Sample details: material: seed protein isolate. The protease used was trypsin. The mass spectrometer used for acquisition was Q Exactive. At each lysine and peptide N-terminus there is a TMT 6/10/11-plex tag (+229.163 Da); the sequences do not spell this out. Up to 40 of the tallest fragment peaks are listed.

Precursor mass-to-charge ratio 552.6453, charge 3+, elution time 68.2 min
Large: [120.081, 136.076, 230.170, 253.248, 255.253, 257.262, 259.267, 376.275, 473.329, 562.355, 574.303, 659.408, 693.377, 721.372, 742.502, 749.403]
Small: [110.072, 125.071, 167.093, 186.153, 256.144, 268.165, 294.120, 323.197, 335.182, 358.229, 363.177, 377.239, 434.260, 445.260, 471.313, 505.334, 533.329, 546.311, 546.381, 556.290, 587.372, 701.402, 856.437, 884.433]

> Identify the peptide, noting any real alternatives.
QSEFYLPWK
Certainty: confident

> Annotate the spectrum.
120.081 is immonium F, 136.076 is immonium Y, 230.170 is intact tag, 358.229 is b1, 376.275 is y1, 445.260 is b2, 546.311 is a3, 556.290 is b3-H2O, 562.355 is y2, 574.303 is b3, 659.408 is y3, 693.377 is a4, 721.372 is b4, 856.437 is a5, 884.433 is b5

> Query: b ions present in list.
b1, b2, b3, b4 and b5.

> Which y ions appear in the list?
y1, y2 and y3.